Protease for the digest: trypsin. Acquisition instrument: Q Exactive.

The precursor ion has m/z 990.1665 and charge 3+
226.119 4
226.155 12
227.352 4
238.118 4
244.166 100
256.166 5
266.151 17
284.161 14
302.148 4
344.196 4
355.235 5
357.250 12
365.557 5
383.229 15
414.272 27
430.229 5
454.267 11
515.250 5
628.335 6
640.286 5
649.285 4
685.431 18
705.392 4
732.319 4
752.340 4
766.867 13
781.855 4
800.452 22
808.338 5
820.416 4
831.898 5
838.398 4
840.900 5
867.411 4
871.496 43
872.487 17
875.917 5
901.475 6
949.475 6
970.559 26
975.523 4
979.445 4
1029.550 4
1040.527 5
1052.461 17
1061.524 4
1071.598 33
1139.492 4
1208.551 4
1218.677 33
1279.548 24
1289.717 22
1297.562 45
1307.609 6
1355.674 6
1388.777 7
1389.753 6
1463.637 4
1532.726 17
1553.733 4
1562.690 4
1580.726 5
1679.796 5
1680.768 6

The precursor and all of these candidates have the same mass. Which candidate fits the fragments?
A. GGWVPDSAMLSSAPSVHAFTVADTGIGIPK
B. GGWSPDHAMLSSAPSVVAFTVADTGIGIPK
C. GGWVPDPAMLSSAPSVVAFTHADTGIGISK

B, which is GGWSPDHAMLSSAPSVVAFTVADTGIGIPK. Matching the b and y ions to the spectrum gives 12 for A, 19 for B and 1 for C.

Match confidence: confident
What each peak is: y2-H2O = 226.155, y2 = 244.166, int(PSV-H2O) = 266.151, int(PSV) = 284.161, y3 = 357.250, int(PSVV) = 383.229, y4 = 414.272, int(PSVVA) = 454.267, b13-H2O++ = 640.286, b13++ = 649.285, y7 = 685.431, b15-H2O++ = 732.319, b16-H2O++ = 781.855, y8 = 800.452, b8 = 808.338, y9 = 871.496, b18++ = 875.917, y10 = 970.559, b10 = 1052.461, y11 = 1071.598, b11 = 1139.492, y12 = 1218.677, b13-H2O = 1279.548, y13 = 1289.717, b13 = 1297.562, y14 = 1388.777, b15-H2O = 1463.637, b16-H2O = 1562.690, b16 = 1580.726, b17 = 1679.796